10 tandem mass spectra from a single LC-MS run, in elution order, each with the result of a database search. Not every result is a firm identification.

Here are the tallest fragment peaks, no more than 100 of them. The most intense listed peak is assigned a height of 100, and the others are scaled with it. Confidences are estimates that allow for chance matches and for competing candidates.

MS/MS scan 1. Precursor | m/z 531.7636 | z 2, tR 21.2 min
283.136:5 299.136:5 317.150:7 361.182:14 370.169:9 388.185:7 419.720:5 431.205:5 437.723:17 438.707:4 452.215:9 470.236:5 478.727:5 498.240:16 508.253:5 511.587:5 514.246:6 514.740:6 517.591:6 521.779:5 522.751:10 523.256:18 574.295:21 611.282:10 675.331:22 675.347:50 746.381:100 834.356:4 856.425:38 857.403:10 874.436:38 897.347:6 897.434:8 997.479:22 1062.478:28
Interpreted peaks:
mz,ion
361.182,y(3) +DAR
574.295,y(5) +NV
675.347,y(6) +T
746.381,y(7) +A
874.436,y(8) +Q
437.723,y(8)++
317.150,b(3) +STQ
388.185,b(4) +A
856.425,y(8)-H2O
857.403,y(8)-NH3
299.136,b(3)-H2O
370.169,b(4)-H2O
522.751,prec-H2O++
523.256,prec-NH3++
Ranking:
  STQATNVDAR (confident)
Mods: none | Calculated mass: 1061.5102 Da | Explained intensity: 65% | Precursor neutral mass: 1061.513 Da | Peptide ends: one end was not made by the enzyme | Order taken from the database: S1-T2, N6-V7, D8-R10

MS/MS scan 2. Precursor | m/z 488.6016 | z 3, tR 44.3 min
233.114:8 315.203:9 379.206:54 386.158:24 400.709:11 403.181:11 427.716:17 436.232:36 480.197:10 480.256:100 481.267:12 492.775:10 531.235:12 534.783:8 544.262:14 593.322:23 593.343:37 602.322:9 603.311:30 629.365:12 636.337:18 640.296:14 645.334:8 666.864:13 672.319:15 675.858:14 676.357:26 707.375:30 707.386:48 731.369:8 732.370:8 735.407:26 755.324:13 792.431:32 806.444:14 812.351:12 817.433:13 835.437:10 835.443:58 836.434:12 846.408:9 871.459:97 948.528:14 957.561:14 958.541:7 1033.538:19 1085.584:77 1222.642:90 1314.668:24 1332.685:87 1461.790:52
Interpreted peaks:
mz,ion
480.256,y(4)
593.343,y(5) +L
707.386,y(6) +N
835.443,y(7) +Q
948.528,y(8) +L
1222.642,y(10) +HH
675.858,y(11)++ +Q
379.206,b(3) +IQH
871.459,b(7)
436.232,b(7)++
492.775,b(8)++ +L
1085.584,b(9) +T
645.334,b(11)++ +FG
817.433,y(7)-H2O
603.311,y(10)-NH3++
1332.685,y(11)-H2O
427.716,b(7)-NH3++
534.783,b(9)-NH3++
636.337,b(11)-H2O++
Ranking:
  IQHHLQNLTFGR (confident)
Mods: none | Calculated mass: 1462.7793 Da | Explained intensity: 61% | Precursor neutral mass: 1462.783 Da | Peptide ends: one end was not made by the enzyme | Order taken from the database: F10-G11

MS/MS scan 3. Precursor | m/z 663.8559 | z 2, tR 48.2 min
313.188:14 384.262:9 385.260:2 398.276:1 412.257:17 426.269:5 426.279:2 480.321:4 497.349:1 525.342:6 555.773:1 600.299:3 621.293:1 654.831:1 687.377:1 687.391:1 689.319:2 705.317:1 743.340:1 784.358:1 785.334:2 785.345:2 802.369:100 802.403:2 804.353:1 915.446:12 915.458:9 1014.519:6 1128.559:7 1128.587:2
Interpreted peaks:
mz,ion
705.317,y(6)
802.369,y(7) +P
915.458,y(8) +I
1014.519,y(9) +V
1128.559,y(10) +N
313.188,b(3) +VVN
412.257,b(4) +V
525.342,b(5) +I
784.358,y(7)-H2O
785.345,y(7)-NH3
384.262,a(4)
497.349,a(5)
426.269,internal-VNVI
Ranking:
  VVNVIPNTEGER (probable)
Mods: none | Calculated mass: 1325.6939 Da | Explained intensity: 82% | Precursor neutral mass: 1325.697 Da | Peptide ends: one end was not made by the enzyme | Order taken from the database: N7-R12

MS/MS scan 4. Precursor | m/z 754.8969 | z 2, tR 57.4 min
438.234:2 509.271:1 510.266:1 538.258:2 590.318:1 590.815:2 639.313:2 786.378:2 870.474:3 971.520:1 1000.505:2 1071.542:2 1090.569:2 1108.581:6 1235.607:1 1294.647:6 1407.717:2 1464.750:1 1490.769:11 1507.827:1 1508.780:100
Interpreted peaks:
mz,ion
438.234,y(3) +YQK
509.271,y(4) +A
870.474,y(7) +FTL
971.520,y(8) +T
1108.581,y(9) +H
590.318,y(10)++ +A
1294.647,y(11) +D
1407.717,y(12) +L
538.258,b(5)
639.313,b(6) +T
786.378,b(7) +F
1000.505,b(9) +TL
1071.542,b(10) +A
1090.569,y(9)-H2O
510.266,a(5)
1508.780,prec
Ranking:
  TLDAHTFTLAYQK (confident)
Mods: none | Calculated mass: 1507.7671 Da | Explained intensity: 89% | Precursor neutral mass: 1507.779 Da | Peptide ends: one end was not made by the enzyme | Order taken from the database: T8-L9, Y11-K13

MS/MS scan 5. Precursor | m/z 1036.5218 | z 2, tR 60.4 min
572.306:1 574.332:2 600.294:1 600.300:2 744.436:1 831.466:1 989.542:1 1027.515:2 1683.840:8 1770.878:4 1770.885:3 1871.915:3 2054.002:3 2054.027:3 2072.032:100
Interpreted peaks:
mz,ion
574.332,y(5)
744.436,y(7) +GI
831.466,y(8) +S
989.542,y(10) +GT
1683.840,y(16)
1770.878,y(17) +S
1871.915,y(18) +T
600.300,b(6)
572.306,a(6)
1027.515,prec-H2O++
2072.032,prec
Ranking:
  SLTSPNPEEQGTSGITNALR (probable)
Mods: none | Calculated mass: 2071.0182 Da | Explained intensity: 92% | Precursor neutral mass: 2071.029 Da | Peptide ends: one end was not made by the enzyme | Order taken from the database: S1-L2, P5-N6, P7-Q10, G11-T12, G14-I15, T16-R20

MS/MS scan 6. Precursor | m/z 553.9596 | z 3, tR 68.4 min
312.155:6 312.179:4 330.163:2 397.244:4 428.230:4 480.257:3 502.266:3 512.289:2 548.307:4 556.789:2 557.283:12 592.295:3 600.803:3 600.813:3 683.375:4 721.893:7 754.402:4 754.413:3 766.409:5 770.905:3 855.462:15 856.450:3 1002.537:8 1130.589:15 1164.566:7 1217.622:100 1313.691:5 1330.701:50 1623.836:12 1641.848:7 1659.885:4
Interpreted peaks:
mz,ion
312.179,y(2) +HR
683.375,y(4) +WK[Carbamidomethyl]
754.413,y(5) +A
855.462,y(6) +T
428.230,y(6)++
1002.537,y(7) +F
1130.589,y(8) +Q
1217.622,y(9) +S
1330.701,y(10) +L
330.163,b(3) +ESL
556.789,y(8)-H2O++
557.283,y(8)-NH3++
600.803,y(9)-NH3++
1313.691,y(10)-NH3
312.155,b(3)-H2O
Ranking:
  ESLLSQFTAWK[Carbamidomethyl]HR (likely)
Precursor neutral mass: 1658.857 Da

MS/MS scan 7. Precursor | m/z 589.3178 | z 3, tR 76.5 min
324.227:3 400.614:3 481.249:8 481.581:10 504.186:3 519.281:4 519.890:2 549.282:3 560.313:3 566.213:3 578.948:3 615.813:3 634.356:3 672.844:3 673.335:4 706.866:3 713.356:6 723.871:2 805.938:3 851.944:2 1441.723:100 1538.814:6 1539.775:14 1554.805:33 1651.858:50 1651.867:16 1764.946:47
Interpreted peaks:
mz,ion
615.813,y(9)++
672.844,y(10)++ +N
1441.723,y(11) +P
481.249,y(11)+++
1554.805,y(12) +L
1651.858,y(13) +P
324.227,b(3) +LPL
1764.946,prec
481.581,y(11)+++ iso1
Ranking:
  LPLPNNELEWLDRR via the M+1 peak (likely)
Precursor neutral mass: 1764.932 Da (M+1 peak)

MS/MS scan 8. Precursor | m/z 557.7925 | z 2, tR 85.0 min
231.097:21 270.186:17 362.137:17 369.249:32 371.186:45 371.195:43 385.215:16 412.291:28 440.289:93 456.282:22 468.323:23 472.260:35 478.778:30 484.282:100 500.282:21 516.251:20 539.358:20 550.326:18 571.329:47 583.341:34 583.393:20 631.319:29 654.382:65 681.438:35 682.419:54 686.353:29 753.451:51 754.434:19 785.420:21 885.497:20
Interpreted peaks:
mz,ion
231.097,y(2) +PD
362.137,y(3) +M
631.319,y(6) +VVA
371.195,b(4)
484.282,b(5) +L
583.341,b(6) +V
682.419,b(7) +V
753.451,b(8) +A
456.282,a(5)
369.249,internal-VVGL
Ranking:
  DVVGLVVAMPD (confident)
Mods: none | Calculated mass: 1113.5740 Da | Explained intensity: 39% | Precursor neutral mass: 1113.570 Da | Peptide ends: one end was not made by the enzyme | Order taken from the database: D1-G4, P10-D11

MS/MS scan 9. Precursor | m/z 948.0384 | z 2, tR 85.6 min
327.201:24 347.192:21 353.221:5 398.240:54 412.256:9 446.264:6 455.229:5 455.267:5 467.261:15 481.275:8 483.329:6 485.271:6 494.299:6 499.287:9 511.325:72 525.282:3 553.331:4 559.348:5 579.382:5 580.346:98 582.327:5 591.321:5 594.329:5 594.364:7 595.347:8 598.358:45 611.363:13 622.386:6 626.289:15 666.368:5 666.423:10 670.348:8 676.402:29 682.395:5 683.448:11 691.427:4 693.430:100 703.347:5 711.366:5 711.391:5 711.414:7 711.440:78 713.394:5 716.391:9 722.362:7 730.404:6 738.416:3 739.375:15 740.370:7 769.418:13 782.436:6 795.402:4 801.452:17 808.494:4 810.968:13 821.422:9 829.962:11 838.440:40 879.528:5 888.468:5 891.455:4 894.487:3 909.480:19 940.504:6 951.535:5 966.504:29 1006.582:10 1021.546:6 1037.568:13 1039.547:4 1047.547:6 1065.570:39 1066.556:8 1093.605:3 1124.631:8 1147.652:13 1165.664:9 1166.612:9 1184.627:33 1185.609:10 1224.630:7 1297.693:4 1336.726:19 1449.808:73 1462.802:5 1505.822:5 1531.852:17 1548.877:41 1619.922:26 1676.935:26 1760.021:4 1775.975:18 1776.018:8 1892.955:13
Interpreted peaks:
mz,ion
347.192,y(4)
446.264,y(5) +V
559.348,y(6) +L
730.404,y(8) +GN
801.452,y(9) +A
888.468,y(10) +S
1184.627,y(13) +PAQ
1297.693,y(14) +L
327.201,b(3) +IVN
398.240,b(4) +A
511.325,b(5) +I
598.358,b(6) +S
711.440,b(7) +L
808.494,b(8) +P
879.528,b(9) +A
1165.664,b(12) +QSA
1336.726,b(14) +GN
1449.808,b(15) +L
1548.877,b(16) +V
1619.922,b(17) +A
1676.935,b(18) +G
1776.018,b(19) +V
713.394,y(8)-NH3
1166.612,y(13)-H2O
494.299,b(5)-NH3
580.346,b(6)-H2O
693.430,b(7)-H2O
1147.652,b(12)-H2O
1531.852,b(16)-NH3
483.329,a(5)
683.448,a(7)
455.229,internal-PAQSA
Ranking:
  IVNAISLPAQSAGNLVAGVT (confident)
Mods: none | Calculated mass: 1894.0524 Da | Explained intensity: 60% | Precursor neutral mass: 1894.062 Da | Peptide ends: one end was not made by the enzyme | Order taken from the database: I1-N3, G13-N14

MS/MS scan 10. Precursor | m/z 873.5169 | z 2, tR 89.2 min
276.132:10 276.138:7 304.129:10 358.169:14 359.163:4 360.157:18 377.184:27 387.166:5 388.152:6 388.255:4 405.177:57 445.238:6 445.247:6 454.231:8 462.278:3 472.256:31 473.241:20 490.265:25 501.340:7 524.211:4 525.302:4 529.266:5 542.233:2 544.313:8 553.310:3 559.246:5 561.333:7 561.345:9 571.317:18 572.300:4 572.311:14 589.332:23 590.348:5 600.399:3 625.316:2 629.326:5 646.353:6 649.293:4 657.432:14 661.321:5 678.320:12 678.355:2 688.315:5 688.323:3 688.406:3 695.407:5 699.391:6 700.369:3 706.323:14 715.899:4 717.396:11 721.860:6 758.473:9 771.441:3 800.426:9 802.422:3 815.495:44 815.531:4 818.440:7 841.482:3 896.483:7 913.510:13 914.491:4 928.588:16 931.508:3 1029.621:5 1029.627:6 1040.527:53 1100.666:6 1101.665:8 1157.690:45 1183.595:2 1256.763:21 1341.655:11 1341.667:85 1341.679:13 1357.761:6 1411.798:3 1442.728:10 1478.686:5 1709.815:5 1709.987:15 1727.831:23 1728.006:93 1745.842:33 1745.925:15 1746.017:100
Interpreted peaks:
mz,ion
388.255,y(4)
501.340,y(5) +L
600.399,y(6) +V
657.432,y(7) +G
758.473,y(8) +T
815.495,y(9) +G
928.588,y(10) +I
1029.627,y(11) +T
1100.666,y(12) +A
1157.690,y(13) +G
1256.763,y(14) +V
276.132,b(2) +QF
377.184,b(3) +T
490.265,b(4) +L
589.332,b(5) +V
646.353,b(6) +G
717.396,b(7) +A
818.440,b(8) +T
931.508,b(9) +I
360.157,b(3)-NH3
472.256,b(4)-H2O
473.241,b(4)-NH3
571.317,b(5)-H2O
572.311,b(5)-NH3
629.326,b(6)-NH3
699.391,b(7)-H2O
700.369,b(7)-NH3
800.426,b(8)-H2O
913.510,b(9)-H2O
914.491,b(9)-NH3
1411.798,b(15)-H2O
1746.017,prec
1101.665,y(12) iso1
Ranking:
  QFTLVGATIGTGVLAVAK (confident)
Mods: none | Calculated mass: 1745.0087 Da | Explained intensity: 46% | Precursor neutral mass: 1745.019 Da | Peptide ends: one end was not made by the enzyme | Order taken from the database: Q1-F2, A15-K18

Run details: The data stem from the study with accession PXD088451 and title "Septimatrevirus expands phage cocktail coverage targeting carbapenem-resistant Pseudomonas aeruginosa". Proteins were subjected to digestion with trypsin. The instrument was timsTOF HT.